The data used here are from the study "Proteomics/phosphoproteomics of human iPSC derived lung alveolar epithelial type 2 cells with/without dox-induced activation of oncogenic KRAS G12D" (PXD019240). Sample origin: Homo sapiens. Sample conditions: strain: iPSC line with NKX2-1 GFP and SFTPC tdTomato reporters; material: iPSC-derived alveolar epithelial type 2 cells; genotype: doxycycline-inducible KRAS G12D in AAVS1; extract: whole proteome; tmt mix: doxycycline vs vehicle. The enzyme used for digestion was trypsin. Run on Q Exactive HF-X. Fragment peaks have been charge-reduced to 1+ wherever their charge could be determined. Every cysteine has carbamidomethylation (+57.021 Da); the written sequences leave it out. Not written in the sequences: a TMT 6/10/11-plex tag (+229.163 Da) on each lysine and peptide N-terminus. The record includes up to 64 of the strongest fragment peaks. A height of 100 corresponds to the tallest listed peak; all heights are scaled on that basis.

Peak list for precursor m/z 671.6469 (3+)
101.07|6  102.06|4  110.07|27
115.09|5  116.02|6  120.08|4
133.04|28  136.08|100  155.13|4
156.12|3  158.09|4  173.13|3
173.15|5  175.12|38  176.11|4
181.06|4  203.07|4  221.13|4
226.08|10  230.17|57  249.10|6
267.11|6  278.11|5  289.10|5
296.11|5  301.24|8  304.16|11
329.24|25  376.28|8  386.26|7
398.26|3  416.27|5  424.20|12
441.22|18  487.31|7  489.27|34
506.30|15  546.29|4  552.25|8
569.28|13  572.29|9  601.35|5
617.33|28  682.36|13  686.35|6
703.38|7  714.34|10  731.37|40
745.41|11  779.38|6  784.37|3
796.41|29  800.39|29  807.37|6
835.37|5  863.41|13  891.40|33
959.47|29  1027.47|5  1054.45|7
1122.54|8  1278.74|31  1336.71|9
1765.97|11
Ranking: {"VCQNCYYNLQHER": "99%"}
PTMs: only the fixed ones; Chemical formula: C82[13C]4H130N25[15N]O26S2; Precursor mass error: -0.3 ppm; Explained intensity: 72%; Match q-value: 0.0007; Taxon: Homo sapiens; Stretches of unproven order: none
Annotated peaks: 136.08 = imm. Y, 230.17 = cleaved tag, 731.37 = b4, 175.12 = y1, 489.27 = b2, 891.40 = b5, 959.47 = y7, 796.41 = y6, 617.33 = b3, 133.04 = imm. C(cam), 110.07 = imm. H, 329.24 = b1, 441.22 = y3, 569.28 = y4, 682.36 = y5, 863.41 = a5, 424.20 = y3-NH3, 304.16 = y2, 714.34 = b4-NH3, 301.24 = a1, 552.25 = y4-NH3, 1122.54 = y8, 703.38 = a4, 779.38 = y6-NH3, 249.10 = internal-HE-H2O, 267.11 = internal-HE, 101.07 = imm. Q, 278.11 = internal-YN, 289.10 = internal-CQ, 102.06 = imm. E, 158.09 = y1-NH3